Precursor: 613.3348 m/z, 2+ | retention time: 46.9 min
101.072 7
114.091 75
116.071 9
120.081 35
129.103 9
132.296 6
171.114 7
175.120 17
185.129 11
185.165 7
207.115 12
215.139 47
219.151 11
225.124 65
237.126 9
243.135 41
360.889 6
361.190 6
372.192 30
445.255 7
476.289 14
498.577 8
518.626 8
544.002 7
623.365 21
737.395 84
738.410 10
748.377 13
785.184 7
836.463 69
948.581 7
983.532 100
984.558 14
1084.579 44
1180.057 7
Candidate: (ac)-VTFVNFTVTR
Match confidence: 0.99
Matched intensity: 76%; Bonds covered: 6 of 9; Taxon: Homo sapiens; Precursor neutral mass: 1224.655 Da
Labelled peaks:
ion	m/z
a1	114.091
imm(F)	120.081
y1	175.120
a2	215.139
b2-H2O	225.124
b2	243.135
internal-FVN	361.190
b3-H2O	372.192
y4	476.289
y6	737.395
y7	836.463
y8	983.532
y9	1084.579

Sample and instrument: Organism of origin: Homo sapiens. The digest was prepared with trypsin. The experiment used HCD for fragmentation.